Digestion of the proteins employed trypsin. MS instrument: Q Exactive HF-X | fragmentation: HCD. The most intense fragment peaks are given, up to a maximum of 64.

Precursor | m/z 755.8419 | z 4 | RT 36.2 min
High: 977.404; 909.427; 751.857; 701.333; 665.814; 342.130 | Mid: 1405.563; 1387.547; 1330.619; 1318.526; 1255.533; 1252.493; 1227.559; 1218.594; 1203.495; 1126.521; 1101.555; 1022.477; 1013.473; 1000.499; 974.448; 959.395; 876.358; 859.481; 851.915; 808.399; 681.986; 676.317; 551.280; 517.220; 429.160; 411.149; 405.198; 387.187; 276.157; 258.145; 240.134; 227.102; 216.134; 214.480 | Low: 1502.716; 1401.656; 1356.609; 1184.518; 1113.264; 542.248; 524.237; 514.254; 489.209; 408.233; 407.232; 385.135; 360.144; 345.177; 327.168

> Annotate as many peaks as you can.
751.86 = y15++; 665.81 = y13++; 701.33 = y14++; 977.40 = b9; 909.43 = y18++; 342.13 = internal-PED; 1022.48 = y20++; 681.99 = y20+++; 959.40 = b9-H2O; 876.36 = b8; 551.28 = y10++; 808.40 = y16++; 851.92 = y17++; 276.16 = y2; 227.10 = internal-PE; 258.15 = y2-H2O; 1101.56 = y10; 429.16 = internal-PEDS; 1013.47 = y20-H2O++; 1330.62 = y13; 216.13 = b2; 1387.55 = b13-H2O; 1405.56 = b13; 1000.50 = y9; 387.19 = y3-H2O; 405.20 = y3; 1318.53 = b12; 517.22 = b5; 1203.50 = b11; 1401.66 = y14; 489.21 = b9++; 327.17 = b3-H2O; 542.25 = internal-PEDSL; 345.18 = b3; 1502.72 = y15

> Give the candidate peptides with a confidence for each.
SKEGDTEETPEDSLTAGGDTGGREPVEEK (prob. 99%)

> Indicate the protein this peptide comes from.
General transcription factor 3C polypeptide 4 (Gtf3c4, Q8BMQ2), residues 635 to 663.